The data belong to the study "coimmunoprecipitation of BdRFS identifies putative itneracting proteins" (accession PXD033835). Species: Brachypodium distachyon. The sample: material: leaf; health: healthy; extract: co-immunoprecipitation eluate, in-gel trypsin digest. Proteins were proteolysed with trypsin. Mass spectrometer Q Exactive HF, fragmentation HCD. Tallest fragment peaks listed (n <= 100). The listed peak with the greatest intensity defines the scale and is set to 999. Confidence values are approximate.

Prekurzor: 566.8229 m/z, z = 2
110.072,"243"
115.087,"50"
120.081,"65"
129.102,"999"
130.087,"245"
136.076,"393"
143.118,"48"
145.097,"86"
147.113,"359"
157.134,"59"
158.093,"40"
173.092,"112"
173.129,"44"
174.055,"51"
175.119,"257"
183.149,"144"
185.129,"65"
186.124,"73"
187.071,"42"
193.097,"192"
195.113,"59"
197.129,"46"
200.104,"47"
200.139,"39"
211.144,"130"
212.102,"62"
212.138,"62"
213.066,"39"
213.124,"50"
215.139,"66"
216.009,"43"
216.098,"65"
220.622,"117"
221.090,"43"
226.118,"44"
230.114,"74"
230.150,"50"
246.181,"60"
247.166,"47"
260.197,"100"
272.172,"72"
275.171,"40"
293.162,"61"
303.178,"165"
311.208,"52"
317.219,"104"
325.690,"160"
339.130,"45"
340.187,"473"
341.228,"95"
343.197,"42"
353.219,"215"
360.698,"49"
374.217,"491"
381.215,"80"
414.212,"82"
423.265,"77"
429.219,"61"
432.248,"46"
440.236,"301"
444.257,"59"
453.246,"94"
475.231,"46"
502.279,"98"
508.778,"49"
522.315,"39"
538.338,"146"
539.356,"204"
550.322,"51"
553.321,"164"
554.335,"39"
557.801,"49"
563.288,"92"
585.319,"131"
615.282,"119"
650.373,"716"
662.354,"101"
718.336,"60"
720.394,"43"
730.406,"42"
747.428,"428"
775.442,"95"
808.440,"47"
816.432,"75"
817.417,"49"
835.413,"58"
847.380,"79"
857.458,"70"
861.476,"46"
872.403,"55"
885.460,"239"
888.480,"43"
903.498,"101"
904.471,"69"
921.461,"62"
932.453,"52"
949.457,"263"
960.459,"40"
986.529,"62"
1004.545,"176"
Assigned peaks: 129.102 (y1-H2O) | 147.113 (y1) | 130.087 (y1-NH3) | 1004.545 (y9) | 317.219 (y3) | 903.498 (y8) | 662.354 (y6) | 775.442 (y7) | 563.288 (y5) | 816.432 (b7) | 212.138 (b2-H2O) | 986.529 (b9) | 246.181 (y2) | 213.124 (b2-NH3) | 230.150 (b2) | 432.248 (y4)
Possible peptides:
1. KTQIVMDAVK, 90%
Modifications: none
Matched intensity: 22%
Bonds covered: 9 of 9
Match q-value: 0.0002
From protein: Uncharacterized protein (LOC100842383, I1GMY3)
Location: 343-352
Protein's organism: Brachypodium distachyon
Residues whose order the peaks leave open: none